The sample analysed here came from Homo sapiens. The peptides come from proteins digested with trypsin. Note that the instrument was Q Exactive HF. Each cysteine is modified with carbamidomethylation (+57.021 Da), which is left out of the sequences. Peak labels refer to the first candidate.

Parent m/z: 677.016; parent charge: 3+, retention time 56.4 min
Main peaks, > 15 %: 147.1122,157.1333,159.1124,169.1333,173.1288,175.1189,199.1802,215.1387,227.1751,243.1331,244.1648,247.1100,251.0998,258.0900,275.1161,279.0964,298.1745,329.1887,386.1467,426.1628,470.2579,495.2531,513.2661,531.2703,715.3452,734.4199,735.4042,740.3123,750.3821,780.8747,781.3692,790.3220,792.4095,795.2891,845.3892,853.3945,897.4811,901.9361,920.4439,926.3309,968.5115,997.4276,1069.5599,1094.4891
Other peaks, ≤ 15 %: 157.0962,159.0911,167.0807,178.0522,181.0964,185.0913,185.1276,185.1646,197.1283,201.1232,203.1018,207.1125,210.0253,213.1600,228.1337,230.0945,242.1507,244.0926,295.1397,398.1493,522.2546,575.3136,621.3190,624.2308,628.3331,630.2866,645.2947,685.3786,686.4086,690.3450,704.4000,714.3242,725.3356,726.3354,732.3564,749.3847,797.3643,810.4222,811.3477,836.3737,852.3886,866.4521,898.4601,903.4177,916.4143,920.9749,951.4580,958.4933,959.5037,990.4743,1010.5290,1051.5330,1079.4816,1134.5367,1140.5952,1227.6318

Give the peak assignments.
175.12 is y1 +R; 734.42 is y7; 897.48 is y8 +Y; 968.51 is y9 +A; 1069.56 is y10 +T; 1140.60 is y11 +A; 1227.63 is y12 +S; 715.35 is y14^2+ +DS; 780.87 is y15^2+ +M; 845.39 is y16^2+ +Q(+0.98); 901.94 is y17^2+ +L; 958.49 is y18^2+ +L; 227.18 is b2 +LL; 1051.53 is y10-H2O; 836.37 is y16-H2O^2+; 199.18 is a2; 781.37 is y15^2+ isotope

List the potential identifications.
LLLQ(+0.98)MDSSATAYGSTVSKR
Match probability: 95%

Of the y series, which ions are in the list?
y1, y7, y8, y9, y10, y11, y12, y14, y15, y16, y17 and y18.

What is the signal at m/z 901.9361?
m/z 901.9361 is identified as y17^2+, representing the last 17 residues (LQMDSSATAYGSTVSKR), charge 2+.

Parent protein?
Apolipoprotein B-100 (APOB, P04114), residues 1146 to 1164.

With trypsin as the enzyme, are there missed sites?
1: after K18.